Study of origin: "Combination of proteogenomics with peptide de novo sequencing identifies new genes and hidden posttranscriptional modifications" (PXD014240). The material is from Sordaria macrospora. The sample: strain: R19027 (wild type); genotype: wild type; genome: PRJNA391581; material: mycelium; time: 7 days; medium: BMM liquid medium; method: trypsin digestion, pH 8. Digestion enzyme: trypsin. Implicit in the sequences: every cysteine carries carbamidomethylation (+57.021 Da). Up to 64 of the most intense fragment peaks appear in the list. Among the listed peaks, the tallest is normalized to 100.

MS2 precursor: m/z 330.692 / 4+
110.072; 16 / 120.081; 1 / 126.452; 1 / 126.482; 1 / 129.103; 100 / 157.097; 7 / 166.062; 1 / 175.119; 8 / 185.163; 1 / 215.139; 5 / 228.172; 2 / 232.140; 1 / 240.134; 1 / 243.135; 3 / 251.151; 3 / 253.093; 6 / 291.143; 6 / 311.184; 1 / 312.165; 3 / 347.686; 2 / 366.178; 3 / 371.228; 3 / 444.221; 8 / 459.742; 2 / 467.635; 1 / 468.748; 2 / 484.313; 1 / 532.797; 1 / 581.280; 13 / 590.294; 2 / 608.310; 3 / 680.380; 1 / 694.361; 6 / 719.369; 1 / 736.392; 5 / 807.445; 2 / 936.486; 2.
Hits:
#1 GVVKEIIHDPGR | 99%
Calculated mass: 1318.7357 Da
Bond coverage: 9 of 11
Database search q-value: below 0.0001
Protein: 60S ribosomal protein L2 (SMACR_08848, A0A8S8ZX45)
Protein positions: 43-54
Taxon: Sordaria macrospora
Observed mass: 1318.739 Da
Order taken from the database: G1-V2, D9-P10
Identified fragments:
  110.072 Imm-H
  129.103 a2
  157.097 b2
  175.119 y1
  215.139 int(EI-CO)
  228.172 a3
  232.140 y2
  243.135 int(EI)
  251.151 int(IH)
  253.093 int(HD)
  291.143 y5++
  311.184 y3-H2O
  312.165 y3-NH3
  347.686 y6++
  366.178 int(IHD)
  371.228 int(KEI)
  444.221 y4
  459.742 y8-H2O++
  468.748 y8++
  484.313 int(KEII)
  532.797 y9++
  581.280 y5
  694.361 y6
  807.445 y7
  936.486 y8